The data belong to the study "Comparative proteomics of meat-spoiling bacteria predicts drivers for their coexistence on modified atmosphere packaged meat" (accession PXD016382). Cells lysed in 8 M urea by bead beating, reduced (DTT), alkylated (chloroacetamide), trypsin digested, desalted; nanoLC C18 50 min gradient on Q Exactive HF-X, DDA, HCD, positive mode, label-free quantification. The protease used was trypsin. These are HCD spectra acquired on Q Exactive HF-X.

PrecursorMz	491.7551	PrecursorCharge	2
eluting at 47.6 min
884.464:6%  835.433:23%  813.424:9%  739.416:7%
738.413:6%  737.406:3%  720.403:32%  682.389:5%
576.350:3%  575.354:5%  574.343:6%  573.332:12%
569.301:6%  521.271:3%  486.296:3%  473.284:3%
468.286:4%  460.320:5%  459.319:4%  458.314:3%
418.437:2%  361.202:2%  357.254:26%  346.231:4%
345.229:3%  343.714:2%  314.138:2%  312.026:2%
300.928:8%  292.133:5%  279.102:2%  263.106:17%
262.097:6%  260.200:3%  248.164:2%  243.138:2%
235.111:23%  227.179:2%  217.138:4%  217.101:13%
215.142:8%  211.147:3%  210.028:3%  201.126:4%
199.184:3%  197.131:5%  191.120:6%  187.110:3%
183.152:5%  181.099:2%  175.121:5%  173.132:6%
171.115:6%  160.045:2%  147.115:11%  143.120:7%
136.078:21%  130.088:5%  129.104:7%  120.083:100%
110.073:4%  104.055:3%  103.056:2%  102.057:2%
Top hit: FDFSEPIK 0.99
Modifications: none; Elemental formula: C47H67N9O14; Precursor mass error: +15.1 ppm; Share of listed intensity explained: 55%; Cleavages seen: 7 of 7; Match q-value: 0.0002; Measured neutral mass: 981.496 Da; Residues the ladder does not order: none
Matched peaks: 147.12 (y_1) | 260.20 (y_2) | 357.25 (y_3) | 486.30 (y_4) | 573.33 (y_5) | 720.40 (y_6) | 835.43 (y_7) | 263.11 (b_2) | 129.10 (y_1-H2O) | 130.09 (y_1-NH3) | 468.29 (y_4-H2O) | 235.11 (a_2) | 183.15 (internal PI-CO) | 211.15 (internal PI) | 314.14 (internal SEP) | 102.06 (immonium E) | 120.08 (immonium F)
Apparently also in the isolation window: VAMLSFSTK [z=2] - 171.12 (b_2) | 248.16 (y_2) | 569.30 (y_5) | 682.39 (y_6) | 813.42 (y_7) | 884.46 (y_8)